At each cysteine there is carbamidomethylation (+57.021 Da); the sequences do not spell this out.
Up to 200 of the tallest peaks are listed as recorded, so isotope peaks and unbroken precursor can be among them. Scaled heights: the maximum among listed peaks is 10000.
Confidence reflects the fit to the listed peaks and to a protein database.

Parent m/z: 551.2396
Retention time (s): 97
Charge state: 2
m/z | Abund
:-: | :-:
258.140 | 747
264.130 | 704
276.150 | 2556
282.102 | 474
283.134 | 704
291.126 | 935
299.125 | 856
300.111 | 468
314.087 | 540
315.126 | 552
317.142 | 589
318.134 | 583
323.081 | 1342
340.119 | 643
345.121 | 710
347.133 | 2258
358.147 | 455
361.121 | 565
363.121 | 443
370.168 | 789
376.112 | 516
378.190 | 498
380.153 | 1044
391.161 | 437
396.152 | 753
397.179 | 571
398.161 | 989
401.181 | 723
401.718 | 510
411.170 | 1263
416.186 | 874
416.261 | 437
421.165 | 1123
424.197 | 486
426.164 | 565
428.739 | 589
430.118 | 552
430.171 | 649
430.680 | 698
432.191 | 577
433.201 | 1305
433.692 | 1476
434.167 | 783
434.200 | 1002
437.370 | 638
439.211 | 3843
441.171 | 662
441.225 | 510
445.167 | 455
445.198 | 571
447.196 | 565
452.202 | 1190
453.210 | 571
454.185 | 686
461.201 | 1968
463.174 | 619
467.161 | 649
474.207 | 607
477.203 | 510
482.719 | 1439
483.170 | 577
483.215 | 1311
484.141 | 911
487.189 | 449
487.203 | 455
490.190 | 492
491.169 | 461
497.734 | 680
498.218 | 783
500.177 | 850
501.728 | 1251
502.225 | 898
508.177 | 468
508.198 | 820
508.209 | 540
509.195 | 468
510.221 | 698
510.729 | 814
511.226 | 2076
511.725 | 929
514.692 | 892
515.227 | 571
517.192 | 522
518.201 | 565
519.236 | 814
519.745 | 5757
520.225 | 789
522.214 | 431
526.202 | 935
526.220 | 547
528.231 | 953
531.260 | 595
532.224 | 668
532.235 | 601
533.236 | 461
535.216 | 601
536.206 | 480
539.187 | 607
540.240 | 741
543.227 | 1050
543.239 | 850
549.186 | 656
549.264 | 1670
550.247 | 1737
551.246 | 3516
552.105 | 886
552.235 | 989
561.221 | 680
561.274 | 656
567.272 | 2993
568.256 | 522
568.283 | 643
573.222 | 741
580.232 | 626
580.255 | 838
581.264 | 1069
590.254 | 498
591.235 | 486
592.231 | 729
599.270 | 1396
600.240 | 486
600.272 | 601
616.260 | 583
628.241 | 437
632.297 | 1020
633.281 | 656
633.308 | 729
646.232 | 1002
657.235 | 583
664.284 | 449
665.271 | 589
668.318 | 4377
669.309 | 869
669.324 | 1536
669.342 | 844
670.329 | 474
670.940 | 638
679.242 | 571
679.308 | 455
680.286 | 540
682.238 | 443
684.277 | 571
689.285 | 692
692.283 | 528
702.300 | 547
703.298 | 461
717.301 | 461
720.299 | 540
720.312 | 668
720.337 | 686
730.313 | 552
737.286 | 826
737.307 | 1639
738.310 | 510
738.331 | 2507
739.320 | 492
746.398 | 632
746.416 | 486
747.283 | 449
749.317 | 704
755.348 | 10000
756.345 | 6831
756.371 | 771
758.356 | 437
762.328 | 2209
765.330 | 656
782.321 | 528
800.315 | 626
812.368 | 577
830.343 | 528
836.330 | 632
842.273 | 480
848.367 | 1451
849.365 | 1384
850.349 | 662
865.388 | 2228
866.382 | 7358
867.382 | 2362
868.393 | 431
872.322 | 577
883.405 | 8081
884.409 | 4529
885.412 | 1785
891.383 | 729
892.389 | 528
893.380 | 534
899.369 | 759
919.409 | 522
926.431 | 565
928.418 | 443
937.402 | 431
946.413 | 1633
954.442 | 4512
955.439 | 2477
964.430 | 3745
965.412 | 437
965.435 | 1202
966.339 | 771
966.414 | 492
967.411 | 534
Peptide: M[Oxidation]AQSTQYEK
Confidence in the match: very strong
Modified residues: oxidation on M1
Calculated monoisotopic mass: 1100.4808 Da
Precursor mass error: -14.7 ppm
Intensity explained: 41%
Backbone bonds with an ion: 7 of 8
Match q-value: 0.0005
Specificity: one end was not made by the enzyme
Fragment matches:
258.14  y2-H2O+
276.15  y2+
317.14  internal QST
347.13  b3+
370.17  b4-CH4SO+
421.17  internal QYE
433.20  y7-H2O++
433.69  y7-NH3++
434.17  b4+
439.21  y3+
445.20  internal QSTQ
517.19  b5-H2O+
522.21  internal TQYE
535.22  b5+
549.26  y4-H2O+
567.27  y4+
599.27  b6-CH4SO+
600.27  b6-CH4SO+ M+1
646.23  b6-NH3+
668.32  y5+
669.32  y5+ M+1
670.33  y5+ M+2
738.33  y6-NH3+
755.35  y6+
756.35  y6+ M+1
762.33  b7-CH4SO+
865.39  y7-H2O+
866.38  y7-NH3+
867.38  y7-NH3+ M+1
868.39  y7-NH3+ M+2
883.41  y7+
884.41  y7+ M+1
885.41  y7+ M+2
937.40  y8-NH3+
954.44  y8+
955.44  y8+ M+1

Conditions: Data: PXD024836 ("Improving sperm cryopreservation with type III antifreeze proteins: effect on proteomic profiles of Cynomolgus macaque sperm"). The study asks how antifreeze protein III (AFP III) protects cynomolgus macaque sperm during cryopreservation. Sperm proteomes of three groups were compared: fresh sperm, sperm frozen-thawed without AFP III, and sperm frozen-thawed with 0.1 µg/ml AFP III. Recorded for this sample: organism: Macaca fascicularis; material: sperm. Proteolysis: trypsin. The experiment used timsTOF Pro as its mass spectrometer.